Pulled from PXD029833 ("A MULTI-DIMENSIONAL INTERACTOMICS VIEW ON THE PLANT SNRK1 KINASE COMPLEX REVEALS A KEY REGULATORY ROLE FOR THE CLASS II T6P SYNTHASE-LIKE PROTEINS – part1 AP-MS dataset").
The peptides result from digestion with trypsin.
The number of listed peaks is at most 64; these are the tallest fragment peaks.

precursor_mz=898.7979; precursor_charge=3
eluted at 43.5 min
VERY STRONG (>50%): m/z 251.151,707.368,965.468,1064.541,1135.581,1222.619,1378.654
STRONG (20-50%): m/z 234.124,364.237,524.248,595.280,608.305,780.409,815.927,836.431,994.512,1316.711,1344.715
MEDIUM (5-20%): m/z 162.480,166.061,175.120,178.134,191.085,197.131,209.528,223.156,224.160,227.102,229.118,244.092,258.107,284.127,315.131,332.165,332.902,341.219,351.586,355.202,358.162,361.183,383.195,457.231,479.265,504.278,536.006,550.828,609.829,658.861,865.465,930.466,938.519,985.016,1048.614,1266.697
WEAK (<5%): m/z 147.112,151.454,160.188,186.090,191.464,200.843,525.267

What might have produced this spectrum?
LHLDEVKPEGVVNEAVEQIAYADR (confidence 99%)

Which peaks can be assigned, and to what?
175.120 → y1
223.156 → a2
227.102 → internal PE
229.118 → internal LD
244.092 → internal NE
251.151 → b2
258.107 → internal EQ
284.127 → internal PEG
315.131 → internal NEA
358.162 → internal LDE
361.183 → y3
364.237 → b3
383.195 → internal PEGV
457.231 → internal LDEV
479.265 → b4
524.248 → y4
595.280 → y5
608.305 → b5
658.861 → b12 2+
707.368 → b6
780.409 → b14 2+
815.927 → b15 2+
836.431 → y7
865.465 → b16 2+
930.466 → y17 2+
965.468 → y8
985.016 → b18-H2O 2+
994.512 → y18 2+
1064.541 → y9
1135.581 → y10
1222.619 → y22 2+
1316.711 → b12
1378.654 → y12

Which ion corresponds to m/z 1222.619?
The peak at m/z 1222.619 is y22 2+: the last 22 residues (LDEVKPEGVVNEAVEQIAYADR), charge 2+.

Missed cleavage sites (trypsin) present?
None.

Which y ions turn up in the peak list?
y1, y3, y4, y5, y7, y8, y9, y10, y12, y17, y18 and y22.